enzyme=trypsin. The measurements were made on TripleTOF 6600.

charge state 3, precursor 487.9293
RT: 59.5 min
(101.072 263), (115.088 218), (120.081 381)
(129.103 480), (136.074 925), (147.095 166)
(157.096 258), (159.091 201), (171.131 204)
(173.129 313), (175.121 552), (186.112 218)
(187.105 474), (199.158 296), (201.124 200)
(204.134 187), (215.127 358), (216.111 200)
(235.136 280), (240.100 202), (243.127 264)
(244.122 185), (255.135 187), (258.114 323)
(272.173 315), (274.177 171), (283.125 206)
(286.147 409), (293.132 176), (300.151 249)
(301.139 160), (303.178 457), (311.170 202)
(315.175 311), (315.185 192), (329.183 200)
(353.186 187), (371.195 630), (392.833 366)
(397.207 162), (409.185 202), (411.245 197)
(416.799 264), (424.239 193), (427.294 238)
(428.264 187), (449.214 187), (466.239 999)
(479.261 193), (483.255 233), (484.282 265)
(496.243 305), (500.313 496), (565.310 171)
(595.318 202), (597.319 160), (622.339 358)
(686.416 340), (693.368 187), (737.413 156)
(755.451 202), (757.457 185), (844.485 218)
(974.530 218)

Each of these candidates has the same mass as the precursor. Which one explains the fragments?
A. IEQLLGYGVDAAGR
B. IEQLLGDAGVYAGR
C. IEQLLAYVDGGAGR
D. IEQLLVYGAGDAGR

Selected: B, IEQLLGDAGVYAGR.

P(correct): 99%
Fragment annotation:
466.239	y4+
136.074	imm(Y)
371.195	b3+
175.121	y1+
303.178	y3+
286.147	y3-NH3+
622.339	y6+
484.282	b4+
101.072	imm(Q)
353.186	b3-H2O+
449.214	y4-NH3+
693.368	y7+
565.310	y5+